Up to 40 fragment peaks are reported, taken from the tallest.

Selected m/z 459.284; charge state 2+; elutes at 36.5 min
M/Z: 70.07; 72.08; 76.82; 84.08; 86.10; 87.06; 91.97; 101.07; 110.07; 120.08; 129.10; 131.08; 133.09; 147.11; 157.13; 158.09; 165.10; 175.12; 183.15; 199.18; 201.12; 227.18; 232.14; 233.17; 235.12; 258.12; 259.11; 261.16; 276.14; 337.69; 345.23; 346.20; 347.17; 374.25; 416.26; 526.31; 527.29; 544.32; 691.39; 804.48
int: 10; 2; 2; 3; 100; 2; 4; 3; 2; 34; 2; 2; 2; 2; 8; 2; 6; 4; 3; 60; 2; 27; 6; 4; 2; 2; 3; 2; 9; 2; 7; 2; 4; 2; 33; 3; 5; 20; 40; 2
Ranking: {"LLFQALGR": 0.99}
Mods: none | Elemental formula: C43H72N12O10 | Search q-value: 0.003 | From protein: Phenylalanine--tRNA ligase beta subunit (FARSB, Q9NSD9) | Protein positions: 10-17 | Protein's organism: Homo sapiens | Measured neutral mass: 916.553 Da | Termini: one end was not made by the enzyme | Order taken from the database: none
Explained peaks:
- immonium L/I, 86.10
- immonium Q, 101.07
- immonium F, 120.08
- y1-NH3, 158.09
- y1, 175.12
- a2, 199.18
- b2, 227.18
- y2, 232.14
- int. LF-CO, 233.17
- int. LF, 261.16
- int. FQ, 276.14
- y6-NH3²⁺, 337.69
- y3, 345.23
- y6²⁺, 346.20
- int. FQA, 347.17
- b3, 374.25
- y4, 416.26
- y5-NH3, 527.29
- y5, 544.32
- y6, 691.39
- y7, 804.48

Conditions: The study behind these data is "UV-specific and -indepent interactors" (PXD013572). Organism: Homo sapiens. Conditions of this sample: strain: U2OS Flp-In/T-REx; material: cells, chromatin-enriched fraction; treatment: UV-C irradiation; dose: 20 J/m2; time: 1 h after UV; medium: DMEM with 10% fetal bovine serum. The protein sample was treated with trypsin for digestion. Fragment spectra were generated by HCD and measured on Q Exactive.